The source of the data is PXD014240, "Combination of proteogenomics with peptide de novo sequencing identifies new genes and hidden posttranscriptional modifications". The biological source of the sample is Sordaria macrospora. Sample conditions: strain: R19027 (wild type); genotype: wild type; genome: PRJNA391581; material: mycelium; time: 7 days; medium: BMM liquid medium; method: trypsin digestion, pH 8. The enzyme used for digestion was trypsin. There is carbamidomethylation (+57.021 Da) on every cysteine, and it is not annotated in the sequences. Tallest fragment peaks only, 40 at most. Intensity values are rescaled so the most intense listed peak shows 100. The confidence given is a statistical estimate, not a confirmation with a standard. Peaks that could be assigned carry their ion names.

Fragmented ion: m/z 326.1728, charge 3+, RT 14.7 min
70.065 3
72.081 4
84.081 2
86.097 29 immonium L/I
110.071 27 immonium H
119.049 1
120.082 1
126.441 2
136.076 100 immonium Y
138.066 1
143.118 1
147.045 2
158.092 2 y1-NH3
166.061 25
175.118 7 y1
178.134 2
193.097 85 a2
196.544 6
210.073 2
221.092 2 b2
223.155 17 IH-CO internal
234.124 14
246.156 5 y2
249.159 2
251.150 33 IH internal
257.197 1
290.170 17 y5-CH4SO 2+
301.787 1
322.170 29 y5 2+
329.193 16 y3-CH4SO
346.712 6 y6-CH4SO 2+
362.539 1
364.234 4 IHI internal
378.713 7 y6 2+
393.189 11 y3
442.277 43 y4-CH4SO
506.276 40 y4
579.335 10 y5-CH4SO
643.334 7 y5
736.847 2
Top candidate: GYIHIM[+15.9949]AR (prob. 99%)
Molecular formula: C43H69N13O11S
Error: +0.6 ppm
Share of listed intensity explained: 87%
Bonds covered: 6 of 7
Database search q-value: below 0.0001
Residues whose order the peaks leave open: G1-Y2